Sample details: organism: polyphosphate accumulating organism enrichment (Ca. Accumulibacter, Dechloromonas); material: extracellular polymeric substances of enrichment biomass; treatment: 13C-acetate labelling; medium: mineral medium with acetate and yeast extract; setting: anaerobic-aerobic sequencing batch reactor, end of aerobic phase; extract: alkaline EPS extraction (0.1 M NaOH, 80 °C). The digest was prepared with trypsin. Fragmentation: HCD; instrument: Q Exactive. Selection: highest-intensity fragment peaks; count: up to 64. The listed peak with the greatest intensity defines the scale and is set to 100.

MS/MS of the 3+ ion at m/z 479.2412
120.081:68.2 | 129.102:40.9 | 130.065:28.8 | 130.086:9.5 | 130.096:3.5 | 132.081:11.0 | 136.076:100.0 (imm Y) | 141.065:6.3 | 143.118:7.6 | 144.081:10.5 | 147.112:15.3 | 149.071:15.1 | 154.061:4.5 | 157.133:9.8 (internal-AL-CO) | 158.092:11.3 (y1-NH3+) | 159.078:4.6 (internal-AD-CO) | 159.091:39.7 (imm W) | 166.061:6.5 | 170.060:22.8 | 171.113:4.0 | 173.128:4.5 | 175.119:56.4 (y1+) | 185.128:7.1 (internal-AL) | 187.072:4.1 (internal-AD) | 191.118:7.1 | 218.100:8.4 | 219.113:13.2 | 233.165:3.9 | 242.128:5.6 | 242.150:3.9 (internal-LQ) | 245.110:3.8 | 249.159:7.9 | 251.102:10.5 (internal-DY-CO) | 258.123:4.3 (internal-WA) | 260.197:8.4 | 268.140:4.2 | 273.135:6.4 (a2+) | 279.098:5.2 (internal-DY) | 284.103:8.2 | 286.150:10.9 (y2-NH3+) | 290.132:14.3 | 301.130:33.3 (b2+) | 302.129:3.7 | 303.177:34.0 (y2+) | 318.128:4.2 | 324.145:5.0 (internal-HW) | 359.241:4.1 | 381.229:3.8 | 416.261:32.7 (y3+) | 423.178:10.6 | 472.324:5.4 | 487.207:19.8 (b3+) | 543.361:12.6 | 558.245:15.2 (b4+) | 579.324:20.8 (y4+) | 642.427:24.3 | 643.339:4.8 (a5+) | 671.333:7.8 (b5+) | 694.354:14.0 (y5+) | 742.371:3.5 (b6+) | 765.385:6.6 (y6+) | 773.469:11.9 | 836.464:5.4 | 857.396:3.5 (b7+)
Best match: YHWALADYLQR [0.99]
Modified residues: none
Molecular formula: C68H94N18O17
Calculated mass: 1434.7044 Da
Error: -1.9 ppm
Intensity explained: 52%
Backbone bonds with an ion: 9 of 10
Order not fixed by the main ion series: Y1-H2